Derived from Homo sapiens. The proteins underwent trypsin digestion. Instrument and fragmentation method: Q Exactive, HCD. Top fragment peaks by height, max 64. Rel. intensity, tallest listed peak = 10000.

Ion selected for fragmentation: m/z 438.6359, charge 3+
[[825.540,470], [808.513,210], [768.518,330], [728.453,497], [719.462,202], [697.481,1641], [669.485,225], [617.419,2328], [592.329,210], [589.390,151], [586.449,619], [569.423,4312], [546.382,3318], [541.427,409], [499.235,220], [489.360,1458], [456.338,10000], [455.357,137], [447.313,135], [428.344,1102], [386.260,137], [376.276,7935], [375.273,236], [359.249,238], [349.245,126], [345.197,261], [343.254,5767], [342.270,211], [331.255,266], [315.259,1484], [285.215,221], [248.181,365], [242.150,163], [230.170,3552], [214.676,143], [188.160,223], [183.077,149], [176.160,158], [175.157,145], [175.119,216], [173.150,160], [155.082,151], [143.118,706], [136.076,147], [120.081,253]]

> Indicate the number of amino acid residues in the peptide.
8 residues in total.

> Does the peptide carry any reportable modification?
Yes, the following: a TMT 6/10/11-plex tag on the N-terminus and a TMT 6/10/11-plex tag on K8.

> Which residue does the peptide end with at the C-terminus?
Lysine, K.

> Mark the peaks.
y1 +K(+229.16): 376.28
y2 +I: 489.36
y3 +G: 546.38
y4 +A: 617.42
b1 +(+229.16)-L: 343.25
b2 +I: 456.34
b3 +I: 569.42
b4 +Q: 697.48
b5 +A: 768.52
b6 +G: 825.54
y1-NH3: 359.25
y5-NH3: 728.45
b6-NH3: 808.51
a1: 315.26
a2: 428.34
a3: 541.43
a4: 669.49
int IQ: 242.15
intact tag: 230.17

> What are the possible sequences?
* (+229.16)-LIIQAGIK(+229.16) 0.99